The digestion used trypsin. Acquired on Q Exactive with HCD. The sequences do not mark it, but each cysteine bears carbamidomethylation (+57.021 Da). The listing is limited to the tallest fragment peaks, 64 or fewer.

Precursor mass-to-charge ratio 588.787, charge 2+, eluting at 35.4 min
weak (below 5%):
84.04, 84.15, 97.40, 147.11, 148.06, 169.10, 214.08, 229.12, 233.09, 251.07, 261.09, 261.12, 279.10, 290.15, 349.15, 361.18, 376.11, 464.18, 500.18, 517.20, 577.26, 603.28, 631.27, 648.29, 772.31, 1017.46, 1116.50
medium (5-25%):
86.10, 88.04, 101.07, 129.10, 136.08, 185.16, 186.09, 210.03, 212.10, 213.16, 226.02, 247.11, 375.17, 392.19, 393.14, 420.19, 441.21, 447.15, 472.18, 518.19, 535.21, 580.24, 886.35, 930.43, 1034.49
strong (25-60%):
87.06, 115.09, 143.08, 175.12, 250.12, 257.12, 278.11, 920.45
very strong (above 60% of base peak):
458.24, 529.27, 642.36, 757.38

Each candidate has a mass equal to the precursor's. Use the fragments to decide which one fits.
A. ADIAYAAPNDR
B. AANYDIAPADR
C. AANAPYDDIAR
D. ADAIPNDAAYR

AANYDIAPADR, choice B.

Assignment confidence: 0.99
Interpreted peaks: imm(L/I) 86.10; imm(N) 87.06; imm(D) 88.04; a2 115.09; imm(Y) 136.08; b2 143.08; int AP 169.10; y1 175.12; int AN 186.09; int DI 229.12; int NY-CO 250.12; b3 257.12; int NY 278.11; int YD 279.10; y2 290.15; int ANY 349.15; y3 361.18; a4 392.19; int NYD 393.14; b4 420.19; y4-NH3 441.21; y4 458.24; int ANYD 464.18; b5-H2O 517.20; b5-NH3 518.19; y5 529.27; b5 535.21; b6-NH3 631.27; y6 642.36; b6 648.29; y7 757.38; y8 920.45; y9-NH3 1017.46; y9 1034.49